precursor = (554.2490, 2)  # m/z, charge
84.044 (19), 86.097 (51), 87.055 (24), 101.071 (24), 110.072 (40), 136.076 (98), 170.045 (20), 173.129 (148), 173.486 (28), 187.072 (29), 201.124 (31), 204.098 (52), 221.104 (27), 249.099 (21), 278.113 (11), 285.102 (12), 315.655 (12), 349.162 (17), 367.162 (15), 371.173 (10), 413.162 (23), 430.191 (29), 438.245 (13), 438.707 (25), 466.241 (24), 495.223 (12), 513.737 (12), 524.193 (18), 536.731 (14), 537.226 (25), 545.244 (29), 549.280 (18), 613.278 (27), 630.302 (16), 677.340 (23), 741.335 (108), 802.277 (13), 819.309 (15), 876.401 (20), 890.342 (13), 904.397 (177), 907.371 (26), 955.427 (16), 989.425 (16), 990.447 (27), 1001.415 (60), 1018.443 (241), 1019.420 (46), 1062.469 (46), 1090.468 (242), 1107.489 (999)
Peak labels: 1107.49 [precursor], 1018.44 [b8], 904.40 [b7], 173.13 [a2], 741.34 [b6], 136.08 [immonium Y], 1001.42 [b8-NH3], 204.10 [y2], 86.10 [immonium L/I], 110.07 [immonium H], 201.12 [b2], 545.24 [precursor-H2O++], 187.07 [y2-NH3], 613.28 [b5], 990.45 [a8], 907.37 [y7], 101.07 [immonium Q], 87.06 [immonium N], 466.24 [b4], 413.16 [int(QHM[Oxidation])], 677.34 [b6-CH4SO], 876.40 [a7], 84.04 [immonium Q-NH3], 549.28 [b5-CH4SO], 367.16 [y3], 438.25 [a4], 890.34 [y7-NH3], 495.22 [y4], 371.17 [b6++]
Candidates:
#1 SLQHM[Oxidation]QYNA (very strong)
Modifications: oxidation on M5; Chemical formula: C46H70N14O16S; Calculated monoisotopic mass: 1106.4815 Da; Precursor mass error: +1.8 ppm; Cleavages seen: 6 of 8; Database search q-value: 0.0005; Protein's organism: Homo sapiens; Stretches of unproven order: S1-L2, Q3-H4

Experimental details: The sample was prepared from Homo sapiens. Recorded for this sample: run type: fraction series; strain: SK-N-MC expressing HLA-A*02:01; material: cells; health: Ewing sarcoma; treatment: untreated; extract: HLA class I peptides (bb7.2 immunoprecipitation); fraction: 2. Digestion enzyme: none used. Spectra were acquired on Orbitrap Fusion.